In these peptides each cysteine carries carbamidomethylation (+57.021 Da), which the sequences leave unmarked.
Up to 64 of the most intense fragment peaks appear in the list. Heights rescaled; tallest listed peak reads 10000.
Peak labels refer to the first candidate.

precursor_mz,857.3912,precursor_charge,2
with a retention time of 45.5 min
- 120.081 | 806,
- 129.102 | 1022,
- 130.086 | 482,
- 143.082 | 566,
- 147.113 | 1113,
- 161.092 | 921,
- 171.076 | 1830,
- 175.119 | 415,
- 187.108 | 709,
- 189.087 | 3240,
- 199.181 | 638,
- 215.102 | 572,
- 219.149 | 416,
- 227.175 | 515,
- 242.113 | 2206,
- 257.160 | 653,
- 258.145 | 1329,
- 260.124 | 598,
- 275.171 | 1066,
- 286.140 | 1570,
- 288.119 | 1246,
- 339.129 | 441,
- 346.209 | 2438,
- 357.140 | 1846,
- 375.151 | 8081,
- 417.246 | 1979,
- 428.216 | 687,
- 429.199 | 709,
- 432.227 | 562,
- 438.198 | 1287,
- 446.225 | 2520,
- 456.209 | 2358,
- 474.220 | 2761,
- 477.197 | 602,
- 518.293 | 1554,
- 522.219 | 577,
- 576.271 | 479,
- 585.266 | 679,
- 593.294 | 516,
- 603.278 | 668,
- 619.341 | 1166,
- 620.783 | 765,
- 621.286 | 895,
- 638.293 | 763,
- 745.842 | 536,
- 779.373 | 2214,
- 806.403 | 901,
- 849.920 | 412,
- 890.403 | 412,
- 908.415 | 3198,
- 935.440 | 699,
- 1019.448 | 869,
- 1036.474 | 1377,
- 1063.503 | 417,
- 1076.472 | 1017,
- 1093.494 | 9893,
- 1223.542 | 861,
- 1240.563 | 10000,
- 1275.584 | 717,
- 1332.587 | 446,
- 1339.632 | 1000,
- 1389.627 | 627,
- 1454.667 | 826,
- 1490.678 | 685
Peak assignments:
120.081	immonium F
129.102	y1-H2O
130.086	y1-NH3
143.082	AA internal
147.113	y1
161.092	a2
171.076	b2-H2O
187.108	DV-CO internal
189.087	b2
215.102	DV internal
242.113	b3-H2O
257.160	y2-H2O
258.145	y2-NH3
260.124	b3
275.171	y2
286.140	ADV internal
288.119	TAD internal
346.209	y3
357.140	b4-H2O
375.151	b4
417.246	y4
432.227	VFGQ internal
446.225	a5
456.209	b5-H2O
474.220	b5
518.293	y5
593.294	a6
603.278	b6-H2O
619.341	y6
620.783	y11 2+
621.286	b6
779.373	y7
890.403	y8-H2O
908.415	y8
1019.448	y9-NH3
1036.474	y9
1076.472	y10-NH3
1093.494	y10
1223.542	y11-NH3
1240.563	y11
1339.632	y12
1454.667	y13
Sequence: STADVFGQECTTAAQK 99%
Modifications: only the fixed ones | Chemical formula: C70H112N20O28S | Monoisotopic mass: 1712.7676 Da | Bonds covered: 14 of 15 | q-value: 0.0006 | Protein: High cysteine membrane protein Group 1 (GL50803_00103454, A8BFJ7) | Position in protein: 13-28 | Neutral mass: 1712.768 Da | Specificity: one end was not made by the enzyme

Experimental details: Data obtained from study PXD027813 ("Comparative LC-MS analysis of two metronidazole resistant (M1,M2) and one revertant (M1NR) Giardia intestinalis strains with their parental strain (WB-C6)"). The biological source of the sample is Giardia lamblia ATCC 50803. Recorded for this sample: material: trophozoite cells; medium: TYI-S-33; strain: WB-C6; genotype: parental, metronidazole sensitive. Protease used: trypsin. Recorded with HCD fragmentation (instrument: Q Exactive Plus).